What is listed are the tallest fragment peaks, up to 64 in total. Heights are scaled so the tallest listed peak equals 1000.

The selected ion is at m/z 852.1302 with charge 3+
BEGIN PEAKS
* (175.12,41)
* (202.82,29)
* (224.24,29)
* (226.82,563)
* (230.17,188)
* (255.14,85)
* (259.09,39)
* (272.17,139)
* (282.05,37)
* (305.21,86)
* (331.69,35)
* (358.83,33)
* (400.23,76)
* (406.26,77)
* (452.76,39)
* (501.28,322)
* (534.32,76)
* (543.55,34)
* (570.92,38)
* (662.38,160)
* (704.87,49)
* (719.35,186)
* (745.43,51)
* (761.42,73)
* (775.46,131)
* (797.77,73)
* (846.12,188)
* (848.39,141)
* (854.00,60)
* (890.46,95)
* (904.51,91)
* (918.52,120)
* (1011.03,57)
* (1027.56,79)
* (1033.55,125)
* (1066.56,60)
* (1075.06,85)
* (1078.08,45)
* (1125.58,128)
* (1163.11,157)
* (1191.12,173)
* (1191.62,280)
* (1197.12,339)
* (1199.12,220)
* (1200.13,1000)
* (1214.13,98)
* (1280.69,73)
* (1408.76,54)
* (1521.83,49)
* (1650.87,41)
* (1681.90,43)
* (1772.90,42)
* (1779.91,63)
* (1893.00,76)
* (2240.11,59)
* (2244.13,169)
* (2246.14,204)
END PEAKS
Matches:
  [+304.2071]-TQQIEELQK[+304.2071]EW[+31.9898]TQPR (prob. 90%)
Mods: a TMTpro tag on the N-terminus, a TMTpro tag on K9 and dioxidation on W11 | Theoretical neutral mass: 2553.3684 Da | Precursor error: +0.1 ppm | Explained intensity: 43% | Backbone bonds with an ion: 14 of 14 | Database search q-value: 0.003 | Neutral mass: 2553.369 Da | Stretches of unproven order: none
Fragment annotation:
  501.28 y4
  846.12 parent-H2O^3
  719.35 y5
  662.38 b3
  848.39 y6
  272.17 y2
  775.46 b4
  1033.55 b6
  918.52 b10^2
  890.46 y11^2
  904.51 b5
  305.21 intact tag
  1075.06 y14^2
  255.14 y2-NH3
  1027.56 b11^2
  406.26 b1
  534.32 b2
  1893.00 y12
  400.23 y3
  761.42 y9^2
  1280.69 y7
  1779.91 y11
  1066.56 y14-NH3^2
  854.00 b9^2
  1011.03 y13^2
  1408.76 y8
  1521.83 y9
  704.87 y8^2
  1078.08 b12^2
  1650.87 y10
  175.12 y1
  259.09 int EE

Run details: The proteins had been digested by trypsin. Which instrument? Orbitrap Fusion Lumos.